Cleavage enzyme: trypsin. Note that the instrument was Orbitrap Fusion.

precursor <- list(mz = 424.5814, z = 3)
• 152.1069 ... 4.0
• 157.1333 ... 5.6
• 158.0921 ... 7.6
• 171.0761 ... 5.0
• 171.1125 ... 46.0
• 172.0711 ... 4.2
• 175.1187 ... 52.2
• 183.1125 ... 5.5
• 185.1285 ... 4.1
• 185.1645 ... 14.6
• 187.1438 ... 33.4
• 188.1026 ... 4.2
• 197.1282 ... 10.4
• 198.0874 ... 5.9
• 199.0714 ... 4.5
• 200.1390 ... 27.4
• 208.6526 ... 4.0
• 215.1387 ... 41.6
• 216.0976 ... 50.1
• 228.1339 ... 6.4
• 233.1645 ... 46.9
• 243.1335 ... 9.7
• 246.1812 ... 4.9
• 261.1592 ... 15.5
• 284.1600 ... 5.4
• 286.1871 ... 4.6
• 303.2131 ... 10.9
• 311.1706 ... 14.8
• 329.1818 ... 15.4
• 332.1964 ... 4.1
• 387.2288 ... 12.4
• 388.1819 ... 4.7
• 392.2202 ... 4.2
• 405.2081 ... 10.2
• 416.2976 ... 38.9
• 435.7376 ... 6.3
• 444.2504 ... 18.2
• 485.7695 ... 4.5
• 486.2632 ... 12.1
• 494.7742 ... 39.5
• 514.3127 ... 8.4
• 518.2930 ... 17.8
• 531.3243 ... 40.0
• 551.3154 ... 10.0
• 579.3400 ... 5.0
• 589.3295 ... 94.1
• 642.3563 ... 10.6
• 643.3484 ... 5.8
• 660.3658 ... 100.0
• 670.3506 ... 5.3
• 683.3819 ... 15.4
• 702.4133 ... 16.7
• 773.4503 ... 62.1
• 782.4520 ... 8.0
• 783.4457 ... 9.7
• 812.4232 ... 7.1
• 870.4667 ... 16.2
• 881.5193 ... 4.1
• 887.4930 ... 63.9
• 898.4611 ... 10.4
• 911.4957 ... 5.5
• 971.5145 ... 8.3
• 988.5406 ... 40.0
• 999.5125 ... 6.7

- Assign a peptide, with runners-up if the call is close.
  AVITNIEDLKR
Match probability: 99%
Other possibilities: n/a

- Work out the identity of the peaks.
  y1-NH3 = 158.0921; b2 = 171.1125; y1 = 175.1187; IT-CO internal = 187.1438; TN-CO internal = 188.1026; IT-H2O internal = 197.1282; TN-H2O internal = 198.0874; y3-NH3++ = 200.1390; y3++ = 208.6526; IT internal = 215.1387; TN internal = 216.0976; NI internal = 228.1339; IE internal = 243.1335; y2-NH3 = 286.1871; y2 = 303.2131; ITN-H2O internal = 311.1706; ITN internal = 329.1818; y6++ = 387.2288; y3 = 416.2976; y7-NH3++ = 435.7376; y7++ = 444.2504; y8-H2O++ = 485.7695; y8-NH3++ = 486.2632; y8++ = 494.7742; y4 = 531.3243; y9++ = 551.3154; y5-H2O = 642.3563; y5 = 660.3658; y6 = 773.4503; y7-NH3 = 870.4667; y7 = 887.4930; y8-NH3 = 971.5145; y8 = 988.5406

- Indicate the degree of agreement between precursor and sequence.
  The theoretical value, m/z 424.5821, yields a relative error of -1.7 ppm.